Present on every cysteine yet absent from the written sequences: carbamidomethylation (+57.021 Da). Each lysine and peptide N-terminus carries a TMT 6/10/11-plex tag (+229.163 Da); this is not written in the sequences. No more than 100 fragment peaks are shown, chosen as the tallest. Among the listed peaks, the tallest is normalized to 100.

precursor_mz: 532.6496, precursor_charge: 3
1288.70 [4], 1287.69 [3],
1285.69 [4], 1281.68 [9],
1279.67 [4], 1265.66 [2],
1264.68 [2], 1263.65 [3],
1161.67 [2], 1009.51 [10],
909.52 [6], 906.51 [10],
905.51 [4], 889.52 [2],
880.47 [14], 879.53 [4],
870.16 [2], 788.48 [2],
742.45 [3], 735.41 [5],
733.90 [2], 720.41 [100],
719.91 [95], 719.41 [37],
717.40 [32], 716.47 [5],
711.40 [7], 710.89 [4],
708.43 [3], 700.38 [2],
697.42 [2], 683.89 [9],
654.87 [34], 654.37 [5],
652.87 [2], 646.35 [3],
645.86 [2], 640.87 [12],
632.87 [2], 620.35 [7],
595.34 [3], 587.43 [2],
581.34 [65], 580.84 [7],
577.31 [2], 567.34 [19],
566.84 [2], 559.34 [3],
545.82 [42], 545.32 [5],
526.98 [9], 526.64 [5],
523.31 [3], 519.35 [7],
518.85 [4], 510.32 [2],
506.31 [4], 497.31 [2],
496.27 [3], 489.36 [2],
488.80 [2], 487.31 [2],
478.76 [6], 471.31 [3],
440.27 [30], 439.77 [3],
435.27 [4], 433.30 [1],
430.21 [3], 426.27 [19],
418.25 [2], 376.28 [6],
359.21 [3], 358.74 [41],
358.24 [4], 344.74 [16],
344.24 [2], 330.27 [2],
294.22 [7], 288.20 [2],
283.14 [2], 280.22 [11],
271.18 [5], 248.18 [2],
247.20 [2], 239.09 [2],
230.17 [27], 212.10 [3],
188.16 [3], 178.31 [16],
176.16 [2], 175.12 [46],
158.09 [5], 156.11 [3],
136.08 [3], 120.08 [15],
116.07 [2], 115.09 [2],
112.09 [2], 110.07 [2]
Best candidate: KEYPNAFIR
Confidence in the match: 99%
Chemical formula: C69[13C]8H120N16[15N]2O18
Monoisotopic mass: 1594.9237 Da
Precursor error: +2.0 ppm
Intensity explained: 46%
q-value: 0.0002
From protein: Ribulose bisphosphate carboxylase small subunit 1A, chloroplastic (RBCS-1A, P10795)
Protein positions: 147-155
Protein's organism: Arabidopsis thaliana
Measured neutral mass: 1594.927 Da
Order taken from the database: none
Interpreted peaks: 581.34: b6 2+, 175.12: y1, 545.82: b5 2+, 358.74: b2 2+, 654.87: b7 2+, 717.40: y6, 440.27: b3 2+, 230.17: tag ion, 120.08: immonium F, 880.47: y7, 1009.51: y8, 526.98: p-NH3 3+, 294.22: b1 2+, 620.35: y5, 158.09: y1-NH3, 271.18: y2-NH3, 526.64: p-H2O 3+, 716.47: b2, 879.53: b3, 506.31: y4, 435.27: y3, 430.21: internal PNAF, 136.08: immonium Y, 359.21: y6 2+, 646.35: b7-NH3 2+, 212.10: internal PN, 112.09: immonium R-NH3, 283.14: internal PNA, 288.20: y2, 1161.67: b6, 700.38: y6-NH3, 587.43: b1, 488.80: b4 2+, 645.86: b7-H2O 2+, 418.25: y3-NH3

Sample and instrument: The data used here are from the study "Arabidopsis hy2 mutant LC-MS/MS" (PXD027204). The origin of the sample is Arabidopsis thaliana. Recorded for this sample: strain: Col-4; material: seedlings; genotype: wild type; medium: half-strength Murashige and Skoog, 1% sucrose, agar; fraction: 5. The enzyme used for digestion was trypsin. These are HCD spectra acquired on Orbitrap Fusion Lumos.